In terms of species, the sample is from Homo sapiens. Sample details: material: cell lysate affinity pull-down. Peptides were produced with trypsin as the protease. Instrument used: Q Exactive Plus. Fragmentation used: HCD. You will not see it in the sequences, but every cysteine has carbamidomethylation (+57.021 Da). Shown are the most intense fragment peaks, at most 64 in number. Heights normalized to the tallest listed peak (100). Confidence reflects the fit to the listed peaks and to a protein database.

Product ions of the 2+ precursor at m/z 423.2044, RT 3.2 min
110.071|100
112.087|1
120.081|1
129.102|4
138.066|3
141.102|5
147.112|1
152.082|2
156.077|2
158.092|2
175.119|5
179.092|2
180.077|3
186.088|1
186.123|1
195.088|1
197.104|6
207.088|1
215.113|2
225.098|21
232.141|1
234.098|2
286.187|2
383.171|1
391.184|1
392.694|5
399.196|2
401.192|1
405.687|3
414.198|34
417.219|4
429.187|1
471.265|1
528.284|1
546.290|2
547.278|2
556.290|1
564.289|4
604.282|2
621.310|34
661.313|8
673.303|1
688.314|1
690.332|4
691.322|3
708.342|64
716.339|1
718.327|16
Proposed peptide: HSGFGQGR (prob. 0.99)
Calculated monoisotopic mass: 844.3940 Da
Share of listed intensity explained: 79%
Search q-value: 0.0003
Protein: Protein FAM98A (FAM98A, Q8NCA5)
Protein positions: 507-514
Protein's organism: Homo sapiens
Precursor neutral mass: 844.394 Da
Cleavage: one end was not made by the enzyme
Peak labels: H immonium 110.071, R-NH3 immonium 112.087, F immonium 120.081, y1-NH3 158.092, y1 175.119, GQ internal 186.088, a2 197.104, b2-H2O 207.088, y2-NH3 215.113, b2 225.098, y2 232.141, a4 401.192, precursor-H2O^2+ 414.198, y4 417.219, b4 429.187, y5 564.289, y6-NH3 604.282, y6 621.310, y7-H2O 690.332, y7-NH3 691.322, y7 708.342